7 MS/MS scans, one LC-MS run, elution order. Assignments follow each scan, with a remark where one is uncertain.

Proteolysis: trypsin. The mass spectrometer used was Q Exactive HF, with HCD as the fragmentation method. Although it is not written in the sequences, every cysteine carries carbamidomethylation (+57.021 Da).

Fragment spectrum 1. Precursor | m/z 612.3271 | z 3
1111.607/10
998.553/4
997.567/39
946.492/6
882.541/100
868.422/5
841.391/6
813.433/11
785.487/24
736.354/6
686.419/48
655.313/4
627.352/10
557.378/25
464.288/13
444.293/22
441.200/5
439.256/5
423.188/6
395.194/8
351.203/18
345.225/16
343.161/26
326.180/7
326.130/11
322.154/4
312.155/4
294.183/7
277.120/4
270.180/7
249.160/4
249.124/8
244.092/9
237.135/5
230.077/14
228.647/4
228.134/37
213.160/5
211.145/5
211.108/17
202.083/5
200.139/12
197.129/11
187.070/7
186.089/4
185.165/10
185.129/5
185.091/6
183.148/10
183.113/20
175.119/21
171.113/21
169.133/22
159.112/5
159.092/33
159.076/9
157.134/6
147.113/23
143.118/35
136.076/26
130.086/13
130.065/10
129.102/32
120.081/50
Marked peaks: 147.113 = y1 | 294.183 = y2 | 351.203 = y3 | 464.288 = y4 | 627.352 = y5 | 813.433 = y6 | 171.113 = b2 | 129.102 = y1-H2O | 130.086 = y1-NH3 | 143.118 = a2 | 120.081 = Imm-F | 136.076 = Imm-Y | 159.092 = Imm-W
Proposed peptide: VAIVHGGNSGQWYLGFK selected as M+2
Estimated confidence: 0.85
Alternatives: another sequence or form (confidence 0.15)
Calculated mass: 1831.9370 Da; Precursor neutral mass: 1833.959 Da (M+2 peak); Order not fixed by the main ion series: V1-A2, I3-Q11

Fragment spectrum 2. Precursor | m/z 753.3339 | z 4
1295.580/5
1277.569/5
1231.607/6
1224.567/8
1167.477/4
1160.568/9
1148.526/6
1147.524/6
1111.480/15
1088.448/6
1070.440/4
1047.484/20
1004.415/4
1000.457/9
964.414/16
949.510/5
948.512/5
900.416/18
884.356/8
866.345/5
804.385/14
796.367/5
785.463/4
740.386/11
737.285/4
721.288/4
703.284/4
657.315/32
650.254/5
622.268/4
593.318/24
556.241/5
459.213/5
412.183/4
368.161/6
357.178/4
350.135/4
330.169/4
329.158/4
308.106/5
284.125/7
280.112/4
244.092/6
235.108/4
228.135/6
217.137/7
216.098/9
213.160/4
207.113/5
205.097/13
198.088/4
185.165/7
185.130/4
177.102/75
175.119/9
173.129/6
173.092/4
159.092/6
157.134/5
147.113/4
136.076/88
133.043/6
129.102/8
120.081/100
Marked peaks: 175.119 = y1 | 459.213 = y3 | 657.315 = y5 | 329.158 = y5++ | 804.385 = y6 | 964.414 = y7 | 1111.480 = y8 | 556.241 = y8++ | 1224.567 = y9 | 205.097 = b2 | 368.161 = b3 | 1088.448 = b9 | 593.318 = y5-CH4SO | 740.386 = y6-CH4SO | 900.416 = y7-CH4SO | 1047.484 = y8-CH4SO | 1160.568 = y9-CH4SO | 1231.607 = y10-CH4SO | 1070.440 = b9-H2O | 177.102 = a2 | 157.134 = int AL-CO | 173.092 = int TA | 185.130 = int AL | 198.088 = int NT-H2O | 207.113 = int YA-CO | 216.098 = int NT | 235.108 = int YA | 244.092 = int DQ | 280.112 = int FC-CO | 284.125 = int PAD | 308.106 = int FC | 350.135 = int YAD | 412.183 = int PADQ | 120.081 = Imm-F | 133.043 = Imm-C(cam) | 136.076 = Imm-Y
Proposed peptide: GFYADYHSFPADQNTALFCFPTHM[Oxidation]R selected as M+1
Estimated confidence: 0.90
Alternatives: none
Calculated mass: 3008.3010 Da; Precursor neutral mass: 3009.306 Da (M+1 peak); Order not fixed by the main ion series: G1-F2, A4-F9, P10-A16, P21-T22, H23-M24

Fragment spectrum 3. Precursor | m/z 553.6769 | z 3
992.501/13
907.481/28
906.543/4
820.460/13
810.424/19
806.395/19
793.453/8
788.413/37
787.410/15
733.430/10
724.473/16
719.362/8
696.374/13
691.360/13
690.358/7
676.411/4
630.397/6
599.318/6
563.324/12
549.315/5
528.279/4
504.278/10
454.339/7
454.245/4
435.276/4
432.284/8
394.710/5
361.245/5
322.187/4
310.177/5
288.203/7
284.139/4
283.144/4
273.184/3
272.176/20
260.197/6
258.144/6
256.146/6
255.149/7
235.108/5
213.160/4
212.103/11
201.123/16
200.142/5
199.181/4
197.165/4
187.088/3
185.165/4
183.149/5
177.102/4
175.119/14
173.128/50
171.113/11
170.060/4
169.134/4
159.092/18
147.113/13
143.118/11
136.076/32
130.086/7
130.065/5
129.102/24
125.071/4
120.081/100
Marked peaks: 147.113 = y1 | 260.197 = y2 | 361.245 = y3 | 432.284 = y4 | 563.324 = y5 | 676.411 = y6 | 733.430 = y7 | 820.460 = y8 | 454.339 = b4 | 724.473 = b8 | 129.102 = y1-H2O | 130.086 = y1-NH3 | 169.134 = b3-H2O++
Proposed peptide: KIIVVGGGLSGLMATIK selected as M+2
Estimated confidence: 0.90
Alternatives: none
Calculated mass: 1656.0008 Da; Precursor neutral mass: 1658.009 Da (M+2 peak); Order not fixed by the main ion series: K1-V4, V5-G8

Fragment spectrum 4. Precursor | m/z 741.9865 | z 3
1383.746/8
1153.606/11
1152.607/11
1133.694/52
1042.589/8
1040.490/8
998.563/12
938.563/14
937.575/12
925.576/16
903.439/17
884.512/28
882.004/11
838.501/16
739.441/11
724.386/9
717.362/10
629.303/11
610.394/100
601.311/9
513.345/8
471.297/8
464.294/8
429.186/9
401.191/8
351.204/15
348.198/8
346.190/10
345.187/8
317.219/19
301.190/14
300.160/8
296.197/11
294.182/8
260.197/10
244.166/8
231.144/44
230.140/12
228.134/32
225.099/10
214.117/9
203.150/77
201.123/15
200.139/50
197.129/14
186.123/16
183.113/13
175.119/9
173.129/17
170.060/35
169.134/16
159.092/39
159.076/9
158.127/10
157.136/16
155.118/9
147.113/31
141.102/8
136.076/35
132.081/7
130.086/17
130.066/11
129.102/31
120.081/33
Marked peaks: 147.113 = y1 | 244.166 = y2 | 301.190 = y3 | 471.297 = y5 | 717.362 = y7 | 903.439 = y8 | 1040.490 = y9 | 129.102 = y1-H2O | 130.086 = y1-NH3 | 120.081 = Imm-F | 136.076 = Imm-Y | 159.092 = Imm-W
Proposed peptide: WPGGCFADEYHWMDGIGPK selected as M+1
Estimated confidence: 0.90
Alternatives: none
Calculated mass: 2221.9350 Da; Precursor neutral mass: 2222.938 Da (M+1 peak); Order not fixed by the main ion series: W1-Y10, M13-D14, G15-I16

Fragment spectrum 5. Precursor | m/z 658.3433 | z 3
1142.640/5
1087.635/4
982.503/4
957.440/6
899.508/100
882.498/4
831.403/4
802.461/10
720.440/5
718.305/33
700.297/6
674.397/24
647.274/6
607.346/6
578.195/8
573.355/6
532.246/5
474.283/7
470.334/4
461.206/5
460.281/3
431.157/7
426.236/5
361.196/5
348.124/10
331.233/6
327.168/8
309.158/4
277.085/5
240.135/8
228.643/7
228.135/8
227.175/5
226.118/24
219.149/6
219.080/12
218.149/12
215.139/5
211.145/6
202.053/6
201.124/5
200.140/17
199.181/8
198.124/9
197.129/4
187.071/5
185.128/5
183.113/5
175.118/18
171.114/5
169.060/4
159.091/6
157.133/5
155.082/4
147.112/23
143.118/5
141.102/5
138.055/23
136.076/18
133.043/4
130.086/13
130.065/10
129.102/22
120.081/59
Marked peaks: 175.118 = y1 | 361.196 = y2 | 474.283 = y3 | 573.355 = y4 | 674.397 = y5 | 802.461 = y6 | 899.508 = y7 | 1142.640 = y10 | 348.124 = b3 | 461.206 = b4 | 532.246 = b5 | 647.274 = b6 | 718.305 = b7 | 831.403 = b8 | 882.498 = y7-NH3 | 700.297 = b7-H2O | 957.440 = b10-H2O | 309.158 = int PQT-H2O | 327.168 = int PQT | 426.236 = int VPQT | 159.091 = Imm-W
Proposed peptide: GM[Oxidation]E[Methyl]IADALGSVPQTVLWR
Estimated confidence: 0.40
Alternatives: another sequence or form (confidence 0.60)
Precursor neutral mass: 1972.008 Da

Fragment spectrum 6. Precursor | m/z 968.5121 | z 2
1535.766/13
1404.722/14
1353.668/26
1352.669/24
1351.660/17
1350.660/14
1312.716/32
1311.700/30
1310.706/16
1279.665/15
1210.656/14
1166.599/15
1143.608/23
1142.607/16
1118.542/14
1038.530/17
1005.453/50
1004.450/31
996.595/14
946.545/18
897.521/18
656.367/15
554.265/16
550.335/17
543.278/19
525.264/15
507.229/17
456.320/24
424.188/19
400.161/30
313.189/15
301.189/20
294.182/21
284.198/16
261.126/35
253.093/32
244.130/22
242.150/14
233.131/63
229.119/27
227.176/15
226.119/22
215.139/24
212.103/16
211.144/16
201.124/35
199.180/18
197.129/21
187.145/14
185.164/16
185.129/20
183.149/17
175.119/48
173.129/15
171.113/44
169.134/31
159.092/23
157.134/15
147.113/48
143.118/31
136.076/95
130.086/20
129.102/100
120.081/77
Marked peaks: 147.113 = y1 | 294.182 = y2 | 554.265 = y4 | 1038.530 = y9 | 1166.599 = y10 | 1279.665 = y11 | 171.113 = b2 | 543.278 = b5 | 656.367 = b6 | 129.102 = y1-H2O | 130.086 = y1-NH3 | 525.264 = b5-H2O | 143.118 = a2 | 313.189 = int LQA | 507.229 = int VMEF | 120.081 = Imm-F
Proposed peptide: GIDKELLQASINVMEFK selected as M+1
Estimated confidence: 0.90
Alternatives: none
Calculated mass: 1934.0183 Da; Precursor neutral mass: 1935.010 Da (M+1 peak); Order not fixed by the main ion series: G1-I2, D3-E5, A9-V13, M14-E15

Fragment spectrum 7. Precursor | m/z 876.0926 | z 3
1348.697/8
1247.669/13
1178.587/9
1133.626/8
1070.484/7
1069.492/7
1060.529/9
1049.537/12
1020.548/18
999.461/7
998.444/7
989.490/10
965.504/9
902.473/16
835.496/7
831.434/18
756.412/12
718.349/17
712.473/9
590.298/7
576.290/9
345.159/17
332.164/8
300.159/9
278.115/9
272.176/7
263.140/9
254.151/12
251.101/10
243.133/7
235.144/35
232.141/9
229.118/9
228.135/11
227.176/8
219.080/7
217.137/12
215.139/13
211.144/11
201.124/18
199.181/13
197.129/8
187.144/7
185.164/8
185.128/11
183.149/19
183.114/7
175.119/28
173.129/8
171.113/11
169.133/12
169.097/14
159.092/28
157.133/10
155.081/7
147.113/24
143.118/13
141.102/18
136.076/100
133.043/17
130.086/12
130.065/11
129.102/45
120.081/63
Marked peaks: 175.119 = y1 | 232.141 = y2 | 576.290 = y5 | 998.444 = y8 | 1069.492 = y9 | 185.128 = b2 | 345.159 = b3 | 157.133 = a2 | 133.043 = Imm-C(cam) | 136.076 = Imm-Y | 159.092 = Imm-W
Proposed peptide: LACLPPAESILSSNTACYVTGWGR selected as M+3
Estimated confidence: 0.50
Alternatives: LACLPPAESILSSN[Deamidated]TACYVTGWGR selected as M+2 (confidence 0.25); another sequence or form (confidence 0.25)
Precursor neutral mass: 2625.256 Da (M+3 peak)